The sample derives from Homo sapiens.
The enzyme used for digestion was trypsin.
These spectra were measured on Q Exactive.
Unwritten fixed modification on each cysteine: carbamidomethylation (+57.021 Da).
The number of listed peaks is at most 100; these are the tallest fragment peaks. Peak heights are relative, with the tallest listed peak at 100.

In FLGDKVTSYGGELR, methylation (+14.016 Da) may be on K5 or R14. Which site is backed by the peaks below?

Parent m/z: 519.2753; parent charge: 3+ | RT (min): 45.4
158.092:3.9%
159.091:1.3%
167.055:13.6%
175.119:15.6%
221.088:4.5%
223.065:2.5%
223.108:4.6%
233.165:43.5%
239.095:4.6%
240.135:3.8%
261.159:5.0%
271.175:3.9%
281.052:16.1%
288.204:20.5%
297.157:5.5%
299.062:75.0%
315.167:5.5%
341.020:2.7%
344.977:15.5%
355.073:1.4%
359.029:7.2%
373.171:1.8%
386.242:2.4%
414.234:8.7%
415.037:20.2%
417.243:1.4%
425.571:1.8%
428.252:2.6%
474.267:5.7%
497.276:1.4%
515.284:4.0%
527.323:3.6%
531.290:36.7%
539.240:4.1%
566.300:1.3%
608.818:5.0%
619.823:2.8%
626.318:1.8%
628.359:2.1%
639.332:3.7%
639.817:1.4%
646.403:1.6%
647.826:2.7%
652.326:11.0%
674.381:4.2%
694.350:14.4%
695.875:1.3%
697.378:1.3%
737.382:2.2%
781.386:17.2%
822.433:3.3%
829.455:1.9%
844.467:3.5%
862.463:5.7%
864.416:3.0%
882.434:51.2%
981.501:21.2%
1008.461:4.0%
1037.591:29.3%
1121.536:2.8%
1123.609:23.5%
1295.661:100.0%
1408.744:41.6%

Ion evidence (y5 at 531.290, y8 at 882.434 and y9 at 981.501) fits K5, not R14. Assigned site K5: FLGDK[Methyl]VTSYGGELR.

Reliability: 85%
Annotated peaks:
- 158.092: y1-17
- 175.119: y1
- 233.165: a2
- 261.159: b2
- 271.175: y2-17
- 288.204: y2
- 315.167: internal GDK[Methyl]
- 414.234: internal GDK[Methyl]V
- 417.243: y3
- 428.252: internal LGDK[Methyl]
- 474.267: y4
- 531.290: y5
- 619.823: y11(2+)
- 639.332: y12-18(2+)
- 639.817: y12-17(2+)
- 674.381: b6
- 694.350: y6
- 695.875: y13-18(2+)
- 781.386: y7
- 844.467: b8-18
- 862.463: b8
- 864.416: y8-18
- 882.434: y8
- 981.501: y9
- 1123.609: y10
- 1295.661: y12
- 1408.744: y13